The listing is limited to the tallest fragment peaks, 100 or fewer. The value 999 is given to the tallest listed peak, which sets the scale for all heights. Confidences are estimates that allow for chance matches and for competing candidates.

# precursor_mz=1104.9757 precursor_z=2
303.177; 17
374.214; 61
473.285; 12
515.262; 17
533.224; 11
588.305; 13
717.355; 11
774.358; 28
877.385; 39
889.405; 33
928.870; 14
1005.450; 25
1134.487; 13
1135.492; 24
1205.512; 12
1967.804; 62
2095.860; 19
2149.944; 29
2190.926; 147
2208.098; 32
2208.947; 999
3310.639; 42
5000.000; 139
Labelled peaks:
303.177 y2 +QR
374.214 y3 +A
473.285 y4 +V
588.305 y5 +D
717.355 y6 +E
877.385 y7 +C[Carbamidomethyl]
1005.450 y8 +Q
1134.487 y9 +E
1967.804 y15
2095.860 y16 +Q
515.262 b4
774.358 b6 +MQ
889.405 b7 +D
2208.947 precursor
Candidate: LQLC[Carbamidomethyl]MQDWEQC[Carbamidomethyl]EDVAQR, 0.99
Modifications: carbamidomethylation on C4 and carbamidomethylation on C11
Mass error: -1.3 ppm
Intensity explained: 75%

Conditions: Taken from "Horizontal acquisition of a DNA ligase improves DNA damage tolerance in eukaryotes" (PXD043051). The sample was taken from Adineta vaga. Conditions of this sample: material: whole animal soluble protein extract. Peptides were produced with trypsin as the protease. Mass spectrometer: timsTOF Pro.